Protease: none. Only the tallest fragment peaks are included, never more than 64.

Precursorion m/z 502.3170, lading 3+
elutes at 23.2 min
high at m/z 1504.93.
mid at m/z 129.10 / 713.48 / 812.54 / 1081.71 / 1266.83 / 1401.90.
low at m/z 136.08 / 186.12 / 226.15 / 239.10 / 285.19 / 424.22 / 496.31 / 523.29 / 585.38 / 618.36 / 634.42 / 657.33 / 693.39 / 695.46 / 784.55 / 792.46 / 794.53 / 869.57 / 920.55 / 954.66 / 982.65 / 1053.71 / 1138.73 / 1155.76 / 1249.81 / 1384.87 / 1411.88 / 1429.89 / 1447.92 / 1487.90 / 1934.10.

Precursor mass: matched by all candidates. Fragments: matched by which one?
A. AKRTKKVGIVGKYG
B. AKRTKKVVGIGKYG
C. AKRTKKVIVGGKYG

A fits best. Tally of matched b and y ions: 15 for A, 12 for B and 12 for C.

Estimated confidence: 0.99
Peak labels:
  136.08 Y immonium
  186.12 int(GK)
  239.10 y2
  285.19 int(KVG)
  424.22 y4
  496.31 prec-18(3+)
  523.29 y5
  585.38 b5
  693.39 y7
  695.46 b6-18
  713.48 b6
  784.55 a7
  792.46 y8
  794.53 b7-18
  812.54 b7
  869.57 b8
  920.55 y9
  954.66 a9
  982.65 b9
  1081.71 b10
  1138.73 b11
  1249.81 b12-17
  1266.83 b12
  1401.90 a13
  1411.88 b13-18
  1429.89 b13
  1504.93 prec